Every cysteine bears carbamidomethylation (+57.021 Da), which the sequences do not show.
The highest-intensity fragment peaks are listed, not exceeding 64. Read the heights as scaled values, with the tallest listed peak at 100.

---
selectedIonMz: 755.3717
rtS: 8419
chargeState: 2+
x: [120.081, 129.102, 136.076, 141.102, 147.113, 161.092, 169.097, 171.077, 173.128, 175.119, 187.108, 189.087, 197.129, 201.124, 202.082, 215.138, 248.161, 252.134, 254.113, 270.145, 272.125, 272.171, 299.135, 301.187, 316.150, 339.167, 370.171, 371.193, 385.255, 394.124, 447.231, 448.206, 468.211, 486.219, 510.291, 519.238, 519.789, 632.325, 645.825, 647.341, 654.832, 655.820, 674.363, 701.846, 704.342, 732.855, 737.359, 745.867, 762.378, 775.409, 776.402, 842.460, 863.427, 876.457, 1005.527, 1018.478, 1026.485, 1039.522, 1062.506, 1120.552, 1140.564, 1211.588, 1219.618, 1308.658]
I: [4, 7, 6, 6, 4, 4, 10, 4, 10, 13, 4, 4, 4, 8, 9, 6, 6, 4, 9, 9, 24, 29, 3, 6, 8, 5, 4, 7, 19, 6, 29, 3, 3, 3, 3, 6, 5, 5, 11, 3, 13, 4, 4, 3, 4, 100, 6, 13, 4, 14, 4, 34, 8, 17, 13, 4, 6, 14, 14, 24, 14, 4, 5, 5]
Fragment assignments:
y1: 175.119
y3: 385.255
y7: 775.409
y8: 876.457
y9: 1039.522
y10: 1140.564
y12: 1308.658
y12²⁺: 654.832
b2: 202.082
b3: 299.135
b4: 370.171
y12-H2O²⁺: 645.825
int PAT-H2O: 252.134
int PAT: 270.145
immonium F: 120.081
immonium Y: 136.076
Match: SNPATYTGAFDPIR
Confidence in the match: high, 99%
PTMs: none
Formula: C67H100N18O22
Mass error: +1.9 ppm
Share of listed intensity explained: 25%
Backbone bonds with an ion: 8 of 13
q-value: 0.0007

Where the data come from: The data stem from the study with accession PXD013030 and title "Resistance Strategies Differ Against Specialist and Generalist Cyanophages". Digestion: trypsin. MS instrument: Q Exactive | fragmentation: HCD.